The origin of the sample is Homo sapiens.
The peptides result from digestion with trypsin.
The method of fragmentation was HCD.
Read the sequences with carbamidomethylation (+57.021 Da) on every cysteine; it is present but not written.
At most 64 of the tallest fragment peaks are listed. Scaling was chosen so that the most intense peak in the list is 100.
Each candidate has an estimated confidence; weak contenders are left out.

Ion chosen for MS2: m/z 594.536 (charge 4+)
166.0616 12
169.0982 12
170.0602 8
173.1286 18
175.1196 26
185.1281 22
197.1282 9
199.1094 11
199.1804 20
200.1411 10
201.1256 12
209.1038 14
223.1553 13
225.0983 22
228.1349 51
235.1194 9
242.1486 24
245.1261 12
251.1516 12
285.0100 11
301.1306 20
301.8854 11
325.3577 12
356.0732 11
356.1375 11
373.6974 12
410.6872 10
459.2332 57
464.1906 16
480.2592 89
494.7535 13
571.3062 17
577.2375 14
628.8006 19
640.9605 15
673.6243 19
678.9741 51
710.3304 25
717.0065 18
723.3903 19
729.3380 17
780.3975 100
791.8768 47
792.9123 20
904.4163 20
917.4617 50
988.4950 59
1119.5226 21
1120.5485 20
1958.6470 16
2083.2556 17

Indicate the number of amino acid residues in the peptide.
A total of 20 residues.

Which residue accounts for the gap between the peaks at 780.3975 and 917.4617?
They sit 137.0642 apart, and that matches histidine (H) (residue mass 137.0589).

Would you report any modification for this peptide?
Yes, record carbamylation on the N-terminus.

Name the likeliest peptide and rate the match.
(+43.01)-ALLNNSHYYHMAHGKDFASR
Probability: 0.99
Not ruled out: none close

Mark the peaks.
175.1196 y1, 200.1411 a2, 209.1038 AH internal, 225.0983 SH internal, 228.1349 b2, 245.1261 y2-NH3, 301.1306 HY internal, 459.2332 y8++, 480.2592 y4, 494.7535 y9++, 628.8006 b10++, 640.9605 y16+++, 678.9741 y17+++, 710.3304 y12++, 723.3903 y6, 780.3975 y7, 791.8768 y13++, 917.4617 y8, 988.4950 y9, 1119.5226 b9

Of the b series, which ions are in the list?
b2, b9 and b10.

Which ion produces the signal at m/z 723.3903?
Identity of m/z 723.3903: y6 - the last 6 residues (KDFASR), charge 1+.